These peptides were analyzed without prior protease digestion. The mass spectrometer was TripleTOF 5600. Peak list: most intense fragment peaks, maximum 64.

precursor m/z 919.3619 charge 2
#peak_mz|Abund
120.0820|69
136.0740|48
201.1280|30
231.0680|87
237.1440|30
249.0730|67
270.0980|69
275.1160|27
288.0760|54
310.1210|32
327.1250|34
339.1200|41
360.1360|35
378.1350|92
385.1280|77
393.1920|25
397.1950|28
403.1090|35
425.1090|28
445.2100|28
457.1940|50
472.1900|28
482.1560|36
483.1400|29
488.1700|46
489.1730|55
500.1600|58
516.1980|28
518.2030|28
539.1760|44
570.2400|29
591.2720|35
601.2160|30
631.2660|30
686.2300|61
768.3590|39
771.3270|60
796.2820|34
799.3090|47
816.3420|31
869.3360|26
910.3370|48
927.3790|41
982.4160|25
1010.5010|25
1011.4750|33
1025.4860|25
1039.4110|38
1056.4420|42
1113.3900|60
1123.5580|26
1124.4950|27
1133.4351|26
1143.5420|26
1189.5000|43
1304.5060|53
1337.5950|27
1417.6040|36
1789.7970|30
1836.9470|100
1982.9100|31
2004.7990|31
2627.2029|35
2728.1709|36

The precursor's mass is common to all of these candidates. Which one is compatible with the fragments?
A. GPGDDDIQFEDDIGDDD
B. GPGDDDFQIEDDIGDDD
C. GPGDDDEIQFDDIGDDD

Answer: C, GPGDDDEIQFDDIGDDD. Matched b and y ions stand at 5 for A, 5 for B and 9 for C.

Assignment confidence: very high
Peak labels: 120.0820 (imm F); 231.0680 (y2-H2O); 249.0730 (y2); 327.1250 (b4); 378.1350 (internal-FDD); 403.1090 (y4-H2O); 500.1600 (internal-PGDDD); 516.1980 (y5-H2O); 539.1760 (b6-H2O); 686.2300 (b7); 771.3270 (a8); 799.3090 (b8); 910.3370 (precursor-H2O(2+)); 927.3790 (b9); 1039.4110 (y9); 1056.4420 (b10-H2O); 1189.5000 (b11); 1304.5060 (b12); 1417.6040 (b13)